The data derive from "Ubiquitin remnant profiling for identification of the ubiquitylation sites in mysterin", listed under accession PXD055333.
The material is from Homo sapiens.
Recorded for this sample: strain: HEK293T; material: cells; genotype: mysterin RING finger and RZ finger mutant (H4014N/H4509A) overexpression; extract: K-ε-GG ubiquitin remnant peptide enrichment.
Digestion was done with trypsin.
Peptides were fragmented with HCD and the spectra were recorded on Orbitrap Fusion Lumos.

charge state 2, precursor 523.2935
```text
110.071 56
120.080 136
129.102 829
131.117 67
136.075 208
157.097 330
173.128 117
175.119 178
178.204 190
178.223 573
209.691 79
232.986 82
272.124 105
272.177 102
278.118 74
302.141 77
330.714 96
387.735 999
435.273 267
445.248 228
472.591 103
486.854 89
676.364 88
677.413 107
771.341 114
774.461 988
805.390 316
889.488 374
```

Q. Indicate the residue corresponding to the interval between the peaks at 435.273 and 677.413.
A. Between the peaks lies a gap of 242.140, matching lysine (K) with a diglycine remnant of ubiquitin, for which the residue mass is 242.138.

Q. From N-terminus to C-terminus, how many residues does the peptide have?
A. Length: 8 residues.

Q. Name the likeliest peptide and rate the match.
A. GVDPK(+114.04)FLR (confidence 99%)

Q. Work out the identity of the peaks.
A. 175.119 = y1+, 435.273 = y3+, 677.413 = y4+, 774.461 = y5+, 387.735 = y5++, 889.488 = y6+, 445.248 = y6++, 157.097 = b2+, 272.124 = b3+, 129.102 = a2+, 120.080 = imm. F

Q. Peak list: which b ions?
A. b2 and b3.